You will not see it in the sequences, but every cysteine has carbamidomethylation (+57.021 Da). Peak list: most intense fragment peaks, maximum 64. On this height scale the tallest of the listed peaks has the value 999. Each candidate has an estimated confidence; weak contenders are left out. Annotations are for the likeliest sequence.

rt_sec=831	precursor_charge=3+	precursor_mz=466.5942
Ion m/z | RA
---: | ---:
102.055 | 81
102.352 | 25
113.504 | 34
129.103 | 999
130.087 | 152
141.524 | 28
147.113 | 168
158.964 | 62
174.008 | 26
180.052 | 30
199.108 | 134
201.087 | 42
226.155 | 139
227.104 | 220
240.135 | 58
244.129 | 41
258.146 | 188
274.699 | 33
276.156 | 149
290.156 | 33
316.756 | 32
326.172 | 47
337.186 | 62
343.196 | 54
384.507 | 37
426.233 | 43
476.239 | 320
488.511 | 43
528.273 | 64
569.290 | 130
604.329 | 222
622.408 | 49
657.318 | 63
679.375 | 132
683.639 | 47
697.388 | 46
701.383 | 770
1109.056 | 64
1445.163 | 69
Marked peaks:
m/z 147.113: y1
m/z 276.156: y2
m/z 476.239: y4
m/z 604.329: y5
m/z 701.383: y6
m/z 226.155: b2
m/z 697.388: b6
m/z 129.103: y1-H2O
m/z 130.087: y1-NH3
m/z 258.146: y2-H2O
m/z 337.186: b3-H2O
m/z 679.375: b6-H2O
m/z 199.108: int. PE-CO
m/z 201.087: int. AE
m/z 227.104: int. PE
m/z 244.129: int. KD
m/z 326.172: int. PEV
m/z 343.196: int. VKD
m/z 426.233: int. PKAE
m/z 569.290: int. PEVKD
m/z 102.055: Imm-E
Candidates, best first: {"KPEVKDPKAEEK": 0.99}
Mods: none
Elemental formula: C61H104N16O21
Precursor mass error: +3.3 ppm
Intensity explained: 84%
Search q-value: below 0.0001
Neutral mass: 1396.761 Da

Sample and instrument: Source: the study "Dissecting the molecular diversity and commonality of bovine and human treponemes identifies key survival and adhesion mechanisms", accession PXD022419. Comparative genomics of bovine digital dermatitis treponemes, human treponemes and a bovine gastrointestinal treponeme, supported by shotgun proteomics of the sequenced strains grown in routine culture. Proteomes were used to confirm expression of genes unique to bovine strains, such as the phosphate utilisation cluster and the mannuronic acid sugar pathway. Sample details: material: cell pellet. The digesting enzyme was trypsin. Spectrometer: Q Exactive.